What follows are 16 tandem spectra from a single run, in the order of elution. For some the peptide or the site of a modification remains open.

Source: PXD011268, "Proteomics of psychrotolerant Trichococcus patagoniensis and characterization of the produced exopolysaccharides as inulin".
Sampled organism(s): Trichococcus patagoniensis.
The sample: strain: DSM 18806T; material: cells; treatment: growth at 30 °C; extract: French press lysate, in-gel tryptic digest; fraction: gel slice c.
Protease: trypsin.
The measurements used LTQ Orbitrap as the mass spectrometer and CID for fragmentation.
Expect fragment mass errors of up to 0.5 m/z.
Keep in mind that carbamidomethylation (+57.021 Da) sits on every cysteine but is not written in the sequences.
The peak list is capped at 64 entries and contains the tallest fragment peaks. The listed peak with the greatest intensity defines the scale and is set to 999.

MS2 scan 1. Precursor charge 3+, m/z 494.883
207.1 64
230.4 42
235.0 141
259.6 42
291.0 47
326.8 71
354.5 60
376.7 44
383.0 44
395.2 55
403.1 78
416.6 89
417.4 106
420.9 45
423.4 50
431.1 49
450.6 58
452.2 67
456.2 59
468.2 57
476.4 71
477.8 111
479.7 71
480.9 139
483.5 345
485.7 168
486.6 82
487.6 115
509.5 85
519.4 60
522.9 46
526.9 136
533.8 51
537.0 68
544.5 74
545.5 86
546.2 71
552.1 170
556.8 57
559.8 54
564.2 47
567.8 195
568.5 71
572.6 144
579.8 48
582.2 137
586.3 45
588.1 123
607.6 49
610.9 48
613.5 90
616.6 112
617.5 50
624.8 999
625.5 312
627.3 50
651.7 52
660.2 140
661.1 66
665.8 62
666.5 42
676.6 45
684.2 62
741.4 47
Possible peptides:
* YANCANPSCNRR: 0.99
Formula: C57H91N23O20S2
Calculated mass: 1481.6252 Da
Bond coverage: 3 of 11
Protein: tRNA uridine(34) hydroxylase (trhO, A0A2T5IKI9)
Annotated peaks:
207.1,a2
235.0,b2
487.6,y8^2
567.8,y9^2 or b10-18^2
624.8,y10^2
660.2,y11^2

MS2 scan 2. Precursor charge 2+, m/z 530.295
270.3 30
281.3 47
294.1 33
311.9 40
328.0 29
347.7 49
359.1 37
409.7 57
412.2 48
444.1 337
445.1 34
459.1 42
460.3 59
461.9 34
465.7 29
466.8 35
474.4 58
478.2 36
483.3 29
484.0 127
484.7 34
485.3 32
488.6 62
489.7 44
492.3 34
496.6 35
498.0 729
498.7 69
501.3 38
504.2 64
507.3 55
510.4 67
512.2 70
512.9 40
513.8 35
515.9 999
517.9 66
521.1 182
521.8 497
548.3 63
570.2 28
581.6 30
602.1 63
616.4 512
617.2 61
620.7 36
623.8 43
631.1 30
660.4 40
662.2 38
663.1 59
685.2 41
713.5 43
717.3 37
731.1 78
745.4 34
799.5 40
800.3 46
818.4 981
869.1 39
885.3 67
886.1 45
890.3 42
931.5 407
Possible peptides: no confident match

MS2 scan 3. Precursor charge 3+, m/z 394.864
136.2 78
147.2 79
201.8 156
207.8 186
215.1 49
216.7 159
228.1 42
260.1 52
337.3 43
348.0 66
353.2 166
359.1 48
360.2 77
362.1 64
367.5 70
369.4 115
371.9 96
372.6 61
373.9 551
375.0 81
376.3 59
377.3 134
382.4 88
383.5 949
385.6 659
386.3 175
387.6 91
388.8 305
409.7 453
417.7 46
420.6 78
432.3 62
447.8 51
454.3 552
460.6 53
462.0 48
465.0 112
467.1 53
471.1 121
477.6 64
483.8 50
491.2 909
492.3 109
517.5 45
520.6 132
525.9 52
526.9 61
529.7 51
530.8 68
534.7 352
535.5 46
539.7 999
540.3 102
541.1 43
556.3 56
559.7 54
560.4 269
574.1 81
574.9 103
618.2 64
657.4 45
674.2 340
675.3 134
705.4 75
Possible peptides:
* NSYLSADERK: 0.99
Formula: C49H79N15O19
Calculated mass: 1181.5677 Da
Bond coverage: 6 of 9
Protein: Pantothenate synthetase (panC, A0A2T5IRB6)
Annotated peaks:
147.2,y1
216.7,y3^2
353.2,y6^2
388.8,prec-18^3
409.7,y7^2
432.3,y3
491.2,y8^2
534.7,y9^2
705.4,y6

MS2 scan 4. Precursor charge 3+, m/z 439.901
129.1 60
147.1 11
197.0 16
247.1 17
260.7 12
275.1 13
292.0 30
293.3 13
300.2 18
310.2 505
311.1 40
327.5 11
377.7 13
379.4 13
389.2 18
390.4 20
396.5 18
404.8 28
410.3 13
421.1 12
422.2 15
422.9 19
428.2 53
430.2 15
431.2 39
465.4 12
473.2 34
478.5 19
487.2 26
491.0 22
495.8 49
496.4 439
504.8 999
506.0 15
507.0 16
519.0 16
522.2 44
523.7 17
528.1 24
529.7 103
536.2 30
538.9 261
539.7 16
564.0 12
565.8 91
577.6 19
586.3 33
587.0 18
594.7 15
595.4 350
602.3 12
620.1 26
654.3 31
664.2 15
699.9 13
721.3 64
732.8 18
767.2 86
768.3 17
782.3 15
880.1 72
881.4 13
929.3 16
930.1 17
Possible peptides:
* KIFFKDNDYK: 0.99
Formula: C63H92N14O17
Calculated mass: 1316.6765 Da
Bond coverage: 5 of 9
Protein: Phosphoribosylformylglycinamidine cyclo-ligase (purM, A0A2T5IIF6)
Annotated peaks:
129.1,y1-18
310.2,y2
495.8,b8-18^2
504.8,b8^2
522.2,y4-17
529.7,y8-18^2
536.2,b4
538.9,y8^2
595.4,y9^2
654.3,y5

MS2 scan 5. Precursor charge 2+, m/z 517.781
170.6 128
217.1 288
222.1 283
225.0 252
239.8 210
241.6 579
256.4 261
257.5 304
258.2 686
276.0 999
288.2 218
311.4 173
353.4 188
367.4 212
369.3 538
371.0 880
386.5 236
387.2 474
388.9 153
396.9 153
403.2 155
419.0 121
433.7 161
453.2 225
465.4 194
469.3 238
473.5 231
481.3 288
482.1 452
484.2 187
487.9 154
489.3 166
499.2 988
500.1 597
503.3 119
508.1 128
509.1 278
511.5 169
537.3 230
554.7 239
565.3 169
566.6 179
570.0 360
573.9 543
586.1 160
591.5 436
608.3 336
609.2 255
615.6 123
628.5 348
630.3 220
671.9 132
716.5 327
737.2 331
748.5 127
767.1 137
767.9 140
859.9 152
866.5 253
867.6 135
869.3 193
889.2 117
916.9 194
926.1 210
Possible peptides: unknown

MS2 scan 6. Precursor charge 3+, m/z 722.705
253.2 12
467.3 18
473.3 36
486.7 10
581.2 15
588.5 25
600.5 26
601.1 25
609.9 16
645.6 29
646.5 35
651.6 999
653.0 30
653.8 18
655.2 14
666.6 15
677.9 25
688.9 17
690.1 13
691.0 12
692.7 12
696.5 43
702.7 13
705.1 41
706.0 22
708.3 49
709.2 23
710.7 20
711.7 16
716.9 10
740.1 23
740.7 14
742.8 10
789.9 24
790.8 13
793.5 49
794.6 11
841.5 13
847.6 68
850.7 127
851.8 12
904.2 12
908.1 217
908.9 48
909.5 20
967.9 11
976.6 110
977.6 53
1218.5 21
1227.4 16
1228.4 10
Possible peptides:
* TLHDNGLSEQVRLDDINAR: 0.99
Formula: C89H148N30O33
Calculated mass: 2165.0825 Da
Bond coverage: 8 of 18
Protein: ATP phosphoribosyltransferase (hisG, A0A2T5IDA8)
Annotated peaks:
473.3,y4
600.5,y10^2
651.6,y17^3
708.3,y12^2
789.9,b14^2
793.5,y14^2
847.6,b15^2
850.7,y15^2
908.1,y16^2
976.6,y17^2

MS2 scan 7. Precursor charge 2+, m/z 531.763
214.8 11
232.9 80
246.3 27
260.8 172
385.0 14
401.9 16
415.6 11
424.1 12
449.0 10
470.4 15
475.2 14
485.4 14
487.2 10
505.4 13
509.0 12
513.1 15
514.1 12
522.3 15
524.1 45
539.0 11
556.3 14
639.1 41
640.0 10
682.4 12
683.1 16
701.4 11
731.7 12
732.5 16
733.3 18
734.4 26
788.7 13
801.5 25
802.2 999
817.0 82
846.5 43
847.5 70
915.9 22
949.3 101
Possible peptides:
* IFYDYDVK: 0.99
Formula: C52H71N9O15
Calculated mass: 1061.5070 Da
Bond coverage: 5 of 7
Protein: AGCS family alanine or glycine:cation symporter (C8U37_104116, A0A2T5INT9)
Annotated peaks:
232.9,a2
246.3,y2
524.1,y4
639.1,y5
640.0,y5 isotope
802.2,y6
949.3,y7

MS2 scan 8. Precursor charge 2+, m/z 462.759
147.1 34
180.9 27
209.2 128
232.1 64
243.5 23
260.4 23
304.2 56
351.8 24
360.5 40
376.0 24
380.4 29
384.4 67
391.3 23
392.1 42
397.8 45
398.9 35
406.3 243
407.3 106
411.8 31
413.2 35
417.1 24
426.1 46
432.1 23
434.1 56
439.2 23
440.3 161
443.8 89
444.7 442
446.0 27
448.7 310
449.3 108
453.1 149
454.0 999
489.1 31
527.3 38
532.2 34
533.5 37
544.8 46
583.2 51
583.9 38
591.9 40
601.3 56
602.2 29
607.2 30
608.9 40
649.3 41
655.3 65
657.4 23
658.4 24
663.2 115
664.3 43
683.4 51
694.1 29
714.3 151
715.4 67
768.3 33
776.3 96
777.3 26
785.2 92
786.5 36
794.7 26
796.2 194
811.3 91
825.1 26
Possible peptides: unassigned

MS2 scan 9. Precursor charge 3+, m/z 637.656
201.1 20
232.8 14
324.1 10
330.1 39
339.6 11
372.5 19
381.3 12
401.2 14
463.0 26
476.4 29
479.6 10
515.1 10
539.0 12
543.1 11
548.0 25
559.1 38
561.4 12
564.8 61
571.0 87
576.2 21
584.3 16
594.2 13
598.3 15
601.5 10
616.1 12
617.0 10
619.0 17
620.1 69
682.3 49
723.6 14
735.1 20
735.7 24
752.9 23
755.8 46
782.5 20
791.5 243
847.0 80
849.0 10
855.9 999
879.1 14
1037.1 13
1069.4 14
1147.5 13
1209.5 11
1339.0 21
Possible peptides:
* SIEAM(+15.99)SEDGTFELLPKK: 0.99
Formula: C83H135N19O30S
Calculated mass: 1909.9343 Da
Bond coverage: 4 of 16
Protein: Small ribosomal subunit protein uS2 (rpsB, A0A2T5IKB4)
Annotated peaks:
201.1,b2
330.1,b3
548.0,b5
571.0,y15^3
682.3,y12^2
755.8,y13^2
791.5,y14^2
847.0,y15-18^2
855.9,y15^2

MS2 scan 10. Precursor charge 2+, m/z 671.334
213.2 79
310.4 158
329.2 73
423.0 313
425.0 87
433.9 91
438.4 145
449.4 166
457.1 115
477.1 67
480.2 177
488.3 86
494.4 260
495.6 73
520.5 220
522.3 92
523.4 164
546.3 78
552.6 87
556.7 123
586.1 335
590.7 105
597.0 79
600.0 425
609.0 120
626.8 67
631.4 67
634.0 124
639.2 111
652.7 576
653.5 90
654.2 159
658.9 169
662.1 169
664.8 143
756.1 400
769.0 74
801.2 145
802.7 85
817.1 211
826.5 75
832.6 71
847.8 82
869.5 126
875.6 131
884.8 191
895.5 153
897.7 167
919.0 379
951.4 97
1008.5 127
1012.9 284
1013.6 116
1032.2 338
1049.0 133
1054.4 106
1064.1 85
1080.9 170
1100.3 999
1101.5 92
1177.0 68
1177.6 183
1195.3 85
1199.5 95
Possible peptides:
* AAVSQEMMALYK: 0.99
Formula: C58H96N14O18S2
Calculated mass: 1340.6468 Da
Bond coverage: 8 of 11
Protein: Membrane protein insertase YidC (yidC, A0A2T5ILF0)
Annotated peaks:
329.2,b4
423.0,y3
457.1,b5
477.1,y4-17
586.1,b6
600.0,y10^2
626.8,y11-18^2
662.1,prec-18^2
756.1,y6
919.0,b9
1032.2,b10
1100.3,y9
1195.3,b11
1199.5,y10

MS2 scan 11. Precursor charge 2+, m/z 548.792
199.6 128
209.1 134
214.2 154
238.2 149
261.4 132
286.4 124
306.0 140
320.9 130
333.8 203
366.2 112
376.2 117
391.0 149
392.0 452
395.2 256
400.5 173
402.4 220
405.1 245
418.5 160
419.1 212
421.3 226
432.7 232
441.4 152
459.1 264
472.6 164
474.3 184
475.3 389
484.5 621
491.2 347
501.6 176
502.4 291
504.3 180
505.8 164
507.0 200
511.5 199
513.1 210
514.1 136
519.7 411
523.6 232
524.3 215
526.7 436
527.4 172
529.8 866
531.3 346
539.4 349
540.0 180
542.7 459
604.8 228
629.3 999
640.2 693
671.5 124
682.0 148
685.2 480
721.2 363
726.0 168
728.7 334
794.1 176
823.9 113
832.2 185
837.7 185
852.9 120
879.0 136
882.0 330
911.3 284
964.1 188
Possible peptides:
* IMTLDFSAAK: 0.90
Formula: C49H81N11O15S
Calculated mass: 1095.5634 Da
Bond coverage: 2 of 9
Protein: Bifunctional purine biosynthesis protein PurH (purH, A0A2T5III6)
Annotated peaks:
376.2,y4
459.1,b4
539.4,prec-18^2
721.2,b6

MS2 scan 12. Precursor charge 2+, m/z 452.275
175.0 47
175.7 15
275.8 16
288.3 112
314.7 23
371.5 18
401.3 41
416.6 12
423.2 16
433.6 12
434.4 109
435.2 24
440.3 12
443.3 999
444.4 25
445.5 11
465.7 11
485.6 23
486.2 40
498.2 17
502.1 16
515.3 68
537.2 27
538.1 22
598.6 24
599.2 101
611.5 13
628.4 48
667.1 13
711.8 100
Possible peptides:
* QFINLIR: 0.90
Formula: C42H70N12O10
Calculated mass: 902.5338 Da
Bond coverage: 5 of 6
Protein: V-type ATP synthase subunit D (atpD, A0A2T5IRF9)
Annotated peaks:
175.0,y1
288.3,y2
314.7,y5^2
401.3,y3
443.3,prec-18^2
486.2,b4-17
515.3,y4
599.2,b5-17
628.4,y5

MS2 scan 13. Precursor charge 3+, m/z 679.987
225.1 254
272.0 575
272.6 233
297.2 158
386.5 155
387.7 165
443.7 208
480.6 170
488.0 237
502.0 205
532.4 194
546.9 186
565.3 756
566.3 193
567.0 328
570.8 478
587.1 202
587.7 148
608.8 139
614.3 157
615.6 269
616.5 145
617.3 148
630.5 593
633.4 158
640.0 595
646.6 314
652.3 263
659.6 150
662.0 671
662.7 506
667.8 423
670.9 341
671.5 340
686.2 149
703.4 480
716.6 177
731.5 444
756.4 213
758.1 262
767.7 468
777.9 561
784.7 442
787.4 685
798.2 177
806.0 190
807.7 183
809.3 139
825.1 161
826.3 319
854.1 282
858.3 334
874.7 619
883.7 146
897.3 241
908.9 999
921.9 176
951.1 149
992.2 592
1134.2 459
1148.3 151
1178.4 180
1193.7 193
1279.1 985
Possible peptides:
* LICDIYMPDGTPFAGDPR: 0.99
Formula: C90H136N22O28S2
Calculated mass: 2036.9336 Da
Bond coverage: 8 of 17
Protein: Glutamine synthetase (C8U37_111101, A0A2T5IJL2)
Annotated peaks:
272.0,y2
502.0,b4
565.3,y11^2
587.1,a5
630.5,y12^2
640.0,b11^2
662.0,y6
777.9,b6
798.2,b14^2
826.3,y15^2 or b15^2
874.7,b16-18^2
883.7,b16^2
1178.4,b10
1279.1,b11

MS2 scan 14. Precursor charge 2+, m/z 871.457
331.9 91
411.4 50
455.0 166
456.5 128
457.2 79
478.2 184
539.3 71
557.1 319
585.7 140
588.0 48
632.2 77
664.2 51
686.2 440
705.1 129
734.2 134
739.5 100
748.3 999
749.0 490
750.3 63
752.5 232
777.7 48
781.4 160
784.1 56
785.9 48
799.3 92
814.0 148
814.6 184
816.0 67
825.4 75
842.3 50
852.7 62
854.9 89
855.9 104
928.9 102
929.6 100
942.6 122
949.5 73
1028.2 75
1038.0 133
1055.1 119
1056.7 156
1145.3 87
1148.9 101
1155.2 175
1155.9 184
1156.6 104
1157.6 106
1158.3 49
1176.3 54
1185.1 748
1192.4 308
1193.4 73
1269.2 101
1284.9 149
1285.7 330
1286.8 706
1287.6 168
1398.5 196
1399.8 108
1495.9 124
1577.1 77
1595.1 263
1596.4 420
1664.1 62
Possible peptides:
* DMPLEDIEIETPLVK: 0.99
Formula: C77H128N16O27S
Calculated mass: 1740.8856 Da
Bond coverage: 7 of 14
Protein: Uracil phosphoribosyltransferase (upp, A0A2T5IN55)
Annotated peaks:
457.2,b4
539.3,y5-18
557.1,y5
686.2,y6
748.3,y13^2
799.3,y7
814.0,y14^2 or b7
1028.2,a9
1156.6,y10
1185.1,b10
1285.7,y11
1398.5,y12

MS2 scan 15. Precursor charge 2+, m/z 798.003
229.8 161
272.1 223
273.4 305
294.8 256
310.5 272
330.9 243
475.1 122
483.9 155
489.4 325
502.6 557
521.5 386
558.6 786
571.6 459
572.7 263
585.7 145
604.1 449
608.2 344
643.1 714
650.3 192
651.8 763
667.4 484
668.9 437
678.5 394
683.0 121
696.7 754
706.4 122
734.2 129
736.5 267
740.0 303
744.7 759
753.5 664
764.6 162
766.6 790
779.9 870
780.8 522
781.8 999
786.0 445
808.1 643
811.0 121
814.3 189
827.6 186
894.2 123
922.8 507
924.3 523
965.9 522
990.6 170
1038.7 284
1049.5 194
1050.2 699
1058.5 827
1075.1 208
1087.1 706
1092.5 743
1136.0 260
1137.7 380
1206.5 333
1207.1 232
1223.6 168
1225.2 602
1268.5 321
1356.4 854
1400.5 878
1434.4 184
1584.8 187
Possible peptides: unknown

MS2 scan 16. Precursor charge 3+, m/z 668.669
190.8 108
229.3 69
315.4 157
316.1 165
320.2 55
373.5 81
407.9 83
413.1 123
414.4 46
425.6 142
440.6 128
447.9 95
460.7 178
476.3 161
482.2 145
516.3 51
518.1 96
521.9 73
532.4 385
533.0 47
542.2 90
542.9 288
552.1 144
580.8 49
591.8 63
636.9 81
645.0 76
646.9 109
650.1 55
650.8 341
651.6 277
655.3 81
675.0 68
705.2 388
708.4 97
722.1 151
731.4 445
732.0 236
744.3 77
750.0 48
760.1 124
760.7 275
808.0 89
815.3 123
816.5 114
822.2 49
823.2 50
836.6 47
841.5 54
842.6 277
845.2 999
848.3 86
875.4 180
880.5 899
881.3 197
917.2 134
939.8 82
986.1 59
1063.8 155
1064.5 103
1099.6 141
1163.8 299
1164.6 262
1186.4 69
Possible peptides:
* M(+15.99)INDTNPDFVWIGLGAPK: 0.90
Formula: C91H138N22O27S
Calculated mass: 2002.9822 Da
Bond coverage: 8 of 17
Protein: N-acetylglucosaminyldiphosphoundecaprenol N-acetyl-beta-D-mannosaminyltransferase (C8U37_10236, A0A2T5IQ26)
Annotated peaks:
315.4,y3
533.0,b9^2
650.8,y12^2
655.3,y7
705.2,b6
732.0,b12^2
760.7,b13^2
836.6,b15-18^2
841.5,y8
845.2,b15^2
880.5,b16^2
1064.5,b9
1163.8,b10
1164.6,b10 isotope